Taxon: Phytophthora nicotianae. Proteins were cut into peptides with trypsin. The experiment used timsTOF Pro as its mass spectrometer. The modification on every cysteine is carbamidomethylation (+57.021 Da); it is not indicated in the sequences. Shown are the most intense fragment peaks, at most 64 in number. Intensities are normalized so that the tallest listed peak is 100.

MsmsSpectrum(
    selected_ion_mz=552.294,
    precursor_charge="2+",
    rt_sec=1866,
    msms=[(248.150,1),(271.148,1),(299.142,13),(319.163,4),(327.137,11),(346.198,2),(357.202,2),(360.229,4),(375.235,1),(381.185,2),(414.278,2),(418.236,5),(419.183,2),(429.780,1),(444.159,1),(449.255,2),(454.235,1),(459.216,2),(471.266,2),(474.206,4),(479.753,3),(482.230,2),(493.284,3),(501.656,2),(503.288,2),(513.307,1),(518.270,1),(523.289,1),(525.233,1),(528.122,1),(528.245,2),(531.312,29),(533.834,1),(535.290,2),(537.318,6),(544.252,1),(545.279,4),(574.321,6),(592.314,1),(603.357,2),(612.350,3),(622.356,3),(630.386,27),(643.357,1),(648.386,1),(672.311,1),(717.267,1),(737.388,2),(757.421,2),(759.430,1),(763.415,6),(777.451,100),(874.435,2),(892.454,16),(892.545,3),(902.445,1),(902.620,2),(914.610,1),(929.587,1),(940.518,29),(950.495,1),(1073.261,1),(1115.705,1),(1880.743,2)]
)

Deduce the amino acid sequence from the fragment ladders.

The precursor at m/z 552.294, charge 2+, has a neutral mass of 1102.573 Da.

In the y series, reading runs from the C-terminus and begins at water plus a proton (19.018):
y 319.163: +300.145 = residues not identified by this step
y 418.236: +99.073 = V
y 531.312: +113.076 = L/I
y 630.386: +99.074 = V
y 777.451: +147.065 = F
y 940.518: +163.067 = Y
The last y ion falls 163.06 short of MH+, which corresponds to Y

b ladder as read from the N-terminus, with a proton (1.007) as the base:
b2 327.137: +326.130 = maybe Y + Y
b3 474.206: +147.069 = F

Partial sequence: YYFVLV(300.145 Da). L = Leu or Ile.

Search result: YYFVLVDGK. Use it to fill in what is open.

The gap of 300.145 is DGK, calculated 300.143.
Peptide mass: 1102.570 Da (calculated).

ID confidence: almost certain
Identified fragments: 777.451 -> y7, 940.518 -> y8, 531.312 -> y5, 630.386 -> y6, 299.142 -> a2, 327.137 -> b2, 418.236 -> y4, 474.206 -> b3, 319.163 -> y3, 360.229 -> internal FVL, 513.307 -> y5-H2O